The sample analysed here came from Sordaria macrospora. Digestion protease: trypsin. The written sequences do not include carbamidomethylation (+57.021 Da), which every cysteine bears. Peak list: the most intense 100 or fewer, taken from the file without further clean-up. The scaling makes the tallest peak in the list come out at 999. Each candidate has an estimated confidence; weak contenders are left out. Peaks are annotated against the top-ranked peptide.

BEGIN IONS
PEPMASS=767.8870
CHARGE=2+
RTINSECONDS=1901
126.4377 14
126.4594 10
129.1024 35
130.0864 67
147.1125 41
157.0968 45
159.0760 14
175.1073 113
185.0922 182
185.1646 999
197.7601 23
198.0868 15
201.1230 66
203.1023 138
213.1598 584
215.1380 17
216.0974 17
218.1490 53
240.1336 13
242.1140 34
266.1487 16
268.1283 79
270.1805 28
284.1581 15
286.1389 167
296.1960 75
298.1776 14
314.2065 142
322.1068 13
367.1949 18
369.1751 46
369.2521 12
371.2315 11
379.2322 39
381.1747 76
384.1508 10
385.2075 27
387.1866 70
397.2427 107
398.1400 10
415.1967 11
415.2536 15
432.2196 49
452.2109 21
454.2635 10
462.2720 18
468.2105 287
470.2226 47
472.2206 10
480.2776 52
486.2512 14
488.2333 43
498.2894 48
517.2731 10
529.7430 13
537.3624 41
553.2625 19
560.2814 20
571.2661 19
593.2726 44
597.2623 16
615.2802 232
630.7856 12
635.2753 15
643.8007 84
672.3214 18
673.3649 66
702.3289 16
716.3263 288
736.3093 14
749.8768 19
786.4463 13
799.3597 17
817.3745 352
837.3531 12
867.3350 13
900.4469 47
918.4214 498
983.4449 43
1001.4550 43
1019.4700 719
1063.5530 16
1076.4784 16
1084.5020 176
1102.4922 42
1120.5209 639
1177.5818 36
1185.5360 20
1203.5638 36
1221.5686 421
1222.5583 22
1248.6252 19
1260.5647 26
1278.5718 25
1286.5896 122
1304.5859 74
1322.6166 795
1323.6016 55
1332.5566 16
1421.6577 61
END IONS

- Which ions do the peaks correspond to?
  147.11 = y1 | 218.15 = y2 | 381.17 = y3 | 468.21 = y4 | 615.28 = y5 | 716.33 = y6 | 817.37 = y7 | 918.42 = y8 | 1019.47 = y9 | 1120.52 = y10 | 1221.57 = y11 | 1322.62 = y12 | 213.16 = b2 | 314.21 = b3 | 415.25 = b4 | 129.10 = y1-H2O | 130.09 = y1-NH3 | 201.12 = y2-NH3 | 597.26 = y5-H2O | 799.36 = y7-H2O | 1001.46 = y9-H2O | 1203.56 = y11-H2O | 296.20 = b3-H2O | 397.24 = b4-H2O | 498.29 = b5-H2O | 185.16 = a2 | 175.11 = internal TT-CO | 185.09 = internal TT-H2O | 203.10 = internal TT | 322.11 = internal SM(diox)A | 398.14 = internal FSM(diox)

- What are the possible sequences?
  {"IVTTTTTTTFSM(diox)AK": "90%"}